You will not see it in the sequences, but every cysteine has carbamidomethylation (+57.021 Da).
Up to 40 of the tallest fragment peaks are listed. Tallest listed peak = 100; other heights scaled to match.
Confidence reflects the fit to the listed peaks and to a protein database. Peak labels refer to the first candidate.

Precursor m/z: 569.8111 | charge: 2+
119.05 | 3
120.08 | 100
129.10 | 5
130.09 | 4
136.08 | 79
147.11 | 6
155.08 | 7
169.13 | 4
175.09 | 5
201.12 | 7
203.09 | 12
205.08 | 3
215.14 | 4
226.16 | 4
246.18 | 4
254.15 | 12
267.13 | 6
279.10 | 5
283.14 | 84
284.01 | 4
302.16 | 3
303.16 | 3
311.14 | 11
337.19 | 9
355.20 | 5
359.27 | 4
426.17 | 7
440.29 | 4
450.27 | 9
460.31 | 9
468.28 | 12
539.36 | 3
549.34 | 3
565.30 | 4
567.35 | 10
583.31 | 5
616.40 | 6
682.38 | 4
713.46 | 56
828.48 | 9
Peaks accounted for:
ion	m/z
imm F	120.08
a2	283.14
imm Y	136.08
y7	713.46
int. PGVTL	468.28
int. PGV	254.15
b2	311.14
int. PGVTLV	567.35
y8	828.48
y4	460.31
int. VT	201.12
b3	426.17
int. PG	155.08
y6	616.40
y1	147.11
y1-H2O	129.10
int. YD	279.10
int. PGVT	355.20
y1-NH3	130.09
y2	246.18
int. TL	215.14
y3	359.27
Proposed peptides: {"FYDPGVTLVK": 0.99}
Calculated mass: 1137.6070 Da
Error: +0.6 ppm
Matched intensity: 83%
Bonds covered: 7 of 9

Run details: The biological source of the sample is Homo sapiens. How were the ions fragmented? By HCD.